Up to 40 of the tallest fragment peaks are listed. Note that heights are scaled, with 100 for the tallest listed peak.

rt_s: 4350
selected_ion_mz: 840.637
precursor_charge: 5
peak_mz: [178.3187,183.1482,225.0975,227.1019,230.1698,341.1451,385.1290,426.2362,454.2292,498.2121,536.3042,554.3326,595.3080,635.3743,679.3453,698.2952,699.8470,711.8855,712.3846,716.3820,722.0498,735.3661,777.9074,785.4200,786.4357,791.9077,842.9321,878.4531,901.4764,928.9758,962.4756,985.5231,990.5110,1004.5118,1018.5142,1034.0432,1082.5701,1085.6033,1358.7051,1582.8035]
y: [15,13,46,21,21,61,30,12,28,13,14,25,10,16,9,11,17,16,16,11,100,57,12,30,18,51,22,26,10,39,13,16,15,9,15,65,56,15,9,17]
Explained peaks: 536.3042: y(2) +C[Carbamidomethyl]K[TMT6plex], 635.3743: y(3) +V, 554.3326: y(5)^2 +K[TMT6plex]D, 711.8855: y(8)^2 +AED, 785.4200: y(9)^2 +F, 842.9321: y(10)^2 +D, 878.4531: y(11)^2 +A, 928.9758: y(12)^2 +T, 985.5231: y(13)^2 +L, 1034.0432: y(14)^2 +P, 1082.5701: y(15)^2 +P, 722.0498: y(15)^3, 225.0975: b(2) +SH, 385.1290: b(3) +C[Carbamidomethyl], 498.2121: b(4) +I, 698.2952: b(6) +AE, 699.8470: b(10)^2, 735.3661: b(11)^2 +A, 1582.8035: b(12) +I, 791.9077: b(12)^2, 1018.5142: b(16)^2, 679.3453: b(16)^3, 227.1019: int(PE), 341.1451: int(PEN), 454.2292: int(IPEN), 595.3080: int(PPLTAD), 230.1698: tag ion, 712.3846: y(8)^2 M+1
Rank 1: SHC[Carbamidomethyl]IAEVEK[TMT6plex]DAIPENLPPLTADFAEDK[TMT6plex]DVC[Carbamidomethyl]K[TMT6plex]
How sure: 99%
Modifications: carbamidomethylation on C3, a TMT 6/10/11-plex tag on K9, a TMT 6/10/11-plex tag on K27, carbamidomethylation on C30 and a TMT 6/10/11-plex tag on K31 | Elemental formula: C175[13C]12H299N42[15N]3O59S2 | Share of listed intensity explained: 85% | Backbone bonds with an ion: 18 of 30

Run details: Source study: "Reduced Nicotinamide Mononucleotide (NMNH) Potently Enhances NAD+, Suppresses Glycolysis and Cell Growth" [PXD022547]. organism=Homo sapiens. Recorded for this sample: material: cultured cells. Proteins were subjected to digestion with trypsin. The mass spectrometer used was Orbitrap Fusion Lumos, with HCD as the fragmentation method.